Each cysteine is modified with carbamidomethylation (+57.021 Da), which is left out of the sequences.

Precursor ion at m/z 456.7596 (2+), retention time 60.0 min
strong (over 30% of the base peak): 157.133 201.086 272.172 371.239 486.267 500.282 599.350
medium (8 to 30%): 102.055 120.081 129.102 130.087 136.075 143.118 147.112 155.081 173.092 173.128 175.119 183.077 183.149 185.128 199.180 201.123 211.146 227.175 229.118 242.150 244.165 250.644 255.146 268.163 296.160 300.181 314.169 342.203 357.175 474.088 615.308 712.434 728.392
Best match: EALLDVPR (confidence 0.99)
Modified residues: none
Formula: C40H69N11O13
Theoretical neutral mass: 911.5076 Da
Precursor mass error: -3.3 ppm
Cleavages seen: 6 of 7
Protein's organism: Marchantia polymorpha
Order not fixed by the main ion series: E1-A2
Ion assignments: 102.055 is a1 | 157.133 is AL-CO internal | 173.092 is a2 | 175.119 is y1 | 183.077 is b2-H2O | 185.128 is AL internal | 199.180 is LL-CO internal | 201.086 is b2 | 201.123 is LD-CO internal | 227.175 is LL internal | 229.118 is LD internal | 255.146 is y2-NH3 | 272.172 is y2 | 296.160 is b3-H2O | 300.181 is y5^2 | 314.169 is b3 | 342.203 is LLD internal | 371.239 is y3 | 486.267 is y4 | 599.350 is y5 | 712.434 is y6

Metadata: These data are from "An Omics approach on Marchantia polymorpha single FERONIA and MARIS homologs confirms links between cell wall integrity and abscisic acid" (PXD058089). organism=Marchantia polymorpha. The sample: run type: fraction series; material: thallus with rhizoids; pooled conditions: Tak-1, Tak-2, Mpfer-1, Mpmri-1; extract: strong cation exchange fractionation; fraction: SCX fraction 6. The digestion used trypsin. The fragmentation method was HCD, and the measurements were made on Q Exactive Plus.